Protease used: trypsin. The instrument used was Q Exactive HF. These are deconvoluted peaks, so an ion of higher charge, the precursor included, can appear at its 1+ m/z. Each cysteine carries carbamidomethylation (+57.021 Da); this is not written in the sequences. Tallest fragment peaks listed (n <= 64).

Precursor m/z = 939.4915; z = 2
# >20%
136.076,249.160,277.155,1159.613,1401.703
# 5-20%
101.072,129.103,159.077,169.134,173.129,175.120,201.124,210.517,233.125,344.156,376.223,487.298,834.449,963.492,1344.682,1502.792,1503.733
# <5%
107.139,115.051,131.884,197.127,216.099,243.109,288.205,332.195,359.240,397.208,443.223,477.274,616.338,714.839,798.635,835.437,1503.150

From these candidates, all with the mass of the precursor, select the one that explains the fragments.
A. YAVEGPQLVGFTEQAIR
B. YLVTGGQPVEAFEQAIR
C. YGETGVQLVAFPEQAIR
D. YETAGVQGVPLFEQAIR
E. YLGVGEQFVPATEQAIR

Answer B: YLVTGGQPVEAFEQAIR. The number of matched b and y ions is 5 for A, 13 for B, 5 for C, 5 for D and 6 for E.

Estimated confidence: secure
Fragment assignments: 175.120: y1 | 288.205: y2 | 359.240: y3 | 487.298: y4 | 616.338: y5 | 834.449: y7 | 963.492: y8 | 1159.613: y10 | 1344.682: y12 | 1401.703: y13 | 277.155: b2 | 376.223: b3 | 477.274: b4 | 249.160: a2 | 115.051: internal GG | 159.077: internal TG | 169.134: internal PV-CO | 173.129: internal VT-CO | 197.127: internal PV | 201.124: internal VT | 216.099: internal TGG | 243.109: internal GGQ | 344.156: internal TGGQ | 397.208: internal PVEA | 101.072: imm Q | 136.076: imm Y